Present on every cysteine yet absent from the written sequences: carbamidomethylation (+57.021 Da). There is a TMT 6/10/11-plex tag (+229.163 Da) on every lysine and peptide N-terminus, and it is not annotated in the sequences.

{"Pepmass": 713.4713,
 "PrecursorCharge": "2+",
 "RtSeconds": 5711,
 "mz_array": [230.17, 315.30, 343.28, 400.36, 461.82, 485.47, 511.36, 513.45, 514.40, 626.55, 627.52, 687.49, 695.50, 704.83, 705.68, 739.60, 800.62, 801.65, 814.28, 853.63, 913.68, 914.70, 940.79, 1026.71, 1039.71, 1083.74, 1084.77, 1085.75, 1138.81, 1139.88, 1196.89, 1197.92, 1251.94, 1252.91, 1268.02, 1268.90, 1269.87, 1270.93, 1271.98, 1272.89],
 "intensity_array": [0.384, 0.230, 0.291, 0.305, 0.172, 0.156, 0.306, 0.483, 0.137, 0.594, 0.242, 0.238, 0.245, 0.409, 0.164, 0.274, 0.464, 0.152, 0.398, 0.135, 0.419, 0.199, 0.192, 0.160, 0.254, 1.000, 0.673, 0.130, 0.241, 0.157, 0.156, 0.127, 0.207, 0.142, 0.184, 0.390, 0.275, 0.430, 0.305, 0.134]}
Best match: IGLLLNSVVLR
Est. probability: 99%
Elemental formula: C63[13C]4H121N16[15N]O16; Calculated monoisotopic mass: 1424.9282 Da; Bond coverage: 10 of 10; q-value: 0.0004; Order not shown by the fragments: none
Ion assignments: a1 315.30, b1 343.28, b2 400.36, a3 485.47, b3 513.45, b3 M+1 514.40, b4 626.55, b4 M+1 627.52, y6 687.49, precursor-H2O++ 704.83, b5 739.60, y7 800.62, y7 M+1 801.65, b6 853.63, y8 913.68, y8 M+1 914.70, b7 940.79, y9 1026.71, b8 1039.71, y10 1083.74, y10 M+1 1084.77, b9 1138.81, b9 M+1 1139.88, b10 1251.94, b10 M+1 1252.91

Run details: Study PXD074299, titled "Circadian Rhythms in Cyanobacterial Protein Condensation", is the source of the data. Sample organism: Synechococcus elongatus PCC 7942 = FACHB-805. Recorded for this sample: strain: PCC 7942; time: dusk; extract: soluble supernatant fraction. The digestion used trypsin. Fragmentation by CID; spectra measured on Orbitrap Fusion Lumos. Low-resolution MS/MS; allow 0.5 m/z on fragment masses.